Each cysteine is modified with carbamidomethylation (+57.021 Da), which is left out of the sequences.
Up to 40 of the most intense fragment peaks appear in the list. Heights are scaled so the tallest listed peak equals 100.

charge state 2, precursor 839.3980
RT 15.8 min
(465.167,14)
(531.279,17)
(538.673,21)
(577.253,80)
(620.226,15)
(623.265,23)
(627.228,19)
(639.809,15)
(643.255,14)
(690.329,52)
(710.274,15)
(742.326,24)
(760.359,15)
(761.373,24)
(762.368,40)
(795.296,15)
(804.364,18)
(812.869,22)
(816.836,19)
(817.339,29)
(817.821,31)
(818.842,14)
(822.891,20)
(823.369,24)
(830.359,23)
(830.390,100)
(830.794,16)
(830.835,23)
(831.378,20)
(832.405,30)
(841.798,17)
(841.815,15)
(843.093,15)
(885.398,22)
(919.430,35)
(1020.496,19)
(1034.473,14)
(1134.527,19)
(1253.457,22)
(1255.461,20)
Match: QLSAGSNTSAALTEDGR
Confidence: very strong
Precursor neutral mass: 1676.781 Da
Peak assignments: {"577.25": "y5", "639.81": "y13^2", "690.33": "y6", "742.33": "b8-NH3", "761.37": "y7", "830.39": "precursor-H2O^2", "832.41": "y8", "919.43": "y9", "1020.50": "y10", "1134.53": "y11"}

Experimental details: Recorded for this sample: organism: Macaca fascicularis; material: sperm. Protein digestion was performed with trypsin. Instrument used: timsTOF Pro.